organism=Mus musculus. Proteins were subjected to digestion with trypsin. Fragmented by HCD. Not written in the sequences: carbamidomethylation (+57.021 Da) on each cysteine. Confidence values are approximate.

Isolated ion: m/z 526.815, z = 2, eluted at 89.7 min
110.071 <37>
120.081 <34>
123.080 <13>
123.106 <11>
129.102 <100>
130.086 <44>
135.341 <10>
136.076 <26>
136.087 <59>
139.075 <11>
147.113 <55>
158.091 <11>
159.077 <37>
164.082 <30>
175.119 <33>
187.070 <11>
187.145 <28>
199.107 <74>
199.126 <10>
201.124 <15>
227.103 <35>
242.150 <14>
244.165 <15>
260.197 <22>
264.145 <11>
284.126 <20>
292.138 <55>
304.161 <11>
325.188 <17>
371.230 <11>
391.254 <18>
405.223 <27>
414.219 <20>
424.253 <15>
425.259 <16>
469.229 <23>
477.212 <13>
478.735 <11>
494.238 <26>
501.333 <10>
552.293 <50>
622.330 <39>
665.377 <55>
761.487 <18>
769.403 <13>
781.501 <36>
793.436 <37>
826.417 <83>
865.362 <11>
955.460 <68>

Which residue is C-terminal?
Residue: lysine (K).

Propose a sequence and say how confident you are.
1. [+26.0157]-HQLFLQLK [very likely, 85%]

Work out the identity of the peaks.
147.11 → y1
260.20 → y2
501.33 → y4
761.49 → y6
164.08 → b1
292.14 → b2
405.22 → b3
552.29 → b4
665.38 → b5
793.44 → b6
129.10 → y1-H2O
130.09 → y1-NH3
371.23 → y3-NH3
136.09 → a1
264.15 → a2
110.07 → Imm-H
120.08 → Imm-F

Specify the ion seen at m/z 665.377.
Peak at m/z 665.377, assigned b5: the first 5 residues (HQLFL), charge 1+.

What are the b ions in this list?
b1, b2, b3, b4, b5 and b6.